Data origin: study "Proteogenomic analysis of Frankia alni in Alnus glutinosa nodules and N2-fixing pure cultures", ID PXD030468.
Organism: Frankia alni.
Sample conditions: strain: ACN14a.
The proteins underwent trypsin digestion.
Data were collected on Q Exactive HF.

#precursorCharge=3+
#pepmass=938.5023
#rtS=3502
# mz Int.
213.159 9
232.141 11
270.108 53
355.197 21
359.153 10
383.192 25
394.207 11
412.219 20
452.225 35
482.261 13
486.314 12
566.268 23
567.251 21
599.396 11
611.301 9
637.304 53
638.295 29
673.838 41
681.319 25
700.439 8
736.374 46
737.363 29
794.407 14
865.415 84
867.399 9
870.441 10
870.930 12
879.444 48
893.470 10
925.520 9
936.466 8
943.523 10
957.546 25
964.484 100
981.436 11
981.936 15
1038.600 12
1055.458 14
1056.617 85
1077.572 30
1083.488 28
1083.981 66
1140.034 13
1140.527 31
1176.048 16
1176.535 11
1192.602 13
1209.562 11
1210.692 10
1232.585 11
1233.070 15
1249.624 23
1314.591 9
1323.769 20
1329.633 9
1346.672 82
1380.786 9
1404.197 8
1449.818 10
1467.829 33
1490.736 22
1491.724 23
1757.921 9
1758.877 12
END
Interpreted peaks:
232.141: y2 +GR
452.225: y4 +GY
566.268: y5 +N
637.304: y6 +A
736.374: y7 +V
865.415: y8 +E
964.484: y9 +V
1077.572: y10 +I
1192.602: y11 +D
1249.624: y12 +G
1346.672: y13 +P
673.838: y13++
1490.736: y15 +GS
879.444: y18++ +PGL
486.314: b4
599.396: b5 +L
700.439: b6 +T
957.546: b8 +QE
1056.617: b9 +V
1210.692: b11 +PG
1323.769: b12 +L
1380.786: b13 +G
1467.829: b14 +S
925.520: b18++
1232.585: y12-NH3
1329.633: y13-NH3
737.363: y15-NH3++
870.441: y18-H2O++
870.930: y18-NH3++
1038.600: b9-H2O
1449.818: b14-H2O
213.159: IV internal
270.108: PGD internal
355.197: LGSP internal
383.192: EVPG internal
412.219: PGLGS internal
482.261: PGDIV internal
611.301: PGDIVE internal
Sequences that fit:
  MKLILTQEVPGLGSPGDIVEVANGYGR | 99%
Modified residues: none
Elemental formula: C124H205N33O39S
Calculated mass: 2812.4793 Da
Cleavages seen: 19 of 26
Source protein: Large ribosomal subunit protein bL9 (rplI, Q0RAR7)
Protein positions: 1-27
Taxon: Frankia alni
Precursor neutral mass: 2812.485 Da
Residues whose order the peaks leave open: M1-I4, Q7-E8, P10-G11, G24-Y25, G26-R27